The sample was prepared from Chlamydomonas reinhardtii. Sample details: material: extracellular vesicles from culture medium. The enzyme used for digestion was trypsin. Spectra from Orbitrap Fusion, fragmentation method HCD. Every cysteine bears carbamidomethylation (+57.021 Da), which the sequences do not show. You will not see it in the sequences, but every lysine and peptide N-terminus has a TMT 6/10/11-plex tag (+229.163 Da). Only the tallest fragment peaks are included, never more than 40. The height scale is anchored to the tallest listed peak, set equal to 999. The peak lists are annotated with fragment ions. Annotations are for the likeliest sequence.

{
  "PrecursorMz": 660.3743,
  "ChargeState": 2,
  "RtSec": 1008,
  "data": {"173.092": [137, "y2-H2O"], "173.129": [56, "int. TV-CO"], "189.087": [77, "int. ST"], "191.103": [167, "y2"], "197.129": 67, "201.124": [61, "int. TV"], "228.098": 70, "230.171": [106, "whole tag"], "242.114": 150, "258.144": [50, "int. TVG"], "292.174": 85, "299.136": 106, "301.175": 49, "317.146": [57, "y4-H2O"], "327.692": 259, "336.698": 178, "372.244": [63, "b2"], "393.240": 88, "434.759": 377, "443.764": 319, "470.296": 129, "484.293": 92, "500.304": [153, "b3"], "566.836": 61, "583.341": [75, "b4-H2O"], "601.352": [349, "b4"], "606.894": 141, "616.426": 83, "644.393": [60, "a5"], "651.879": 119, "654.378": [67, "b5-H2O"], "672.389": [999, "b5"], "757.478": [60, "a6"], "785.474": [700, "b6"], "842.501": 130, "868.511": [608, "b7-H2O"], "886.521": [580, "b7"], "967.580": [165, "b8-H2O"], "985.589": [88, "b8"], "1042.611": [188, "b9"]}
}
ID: AAQTALTVGSTA [very high]
Modified residues: only the fixed ones; Chemical formula: C53[13C]4H99N14[15N]O20; Precursor mass error: +3.4 ppm; Share of listed intensity explained: 66%; Bond coverage: 9 of 11; Observed mass: 1318.734 Da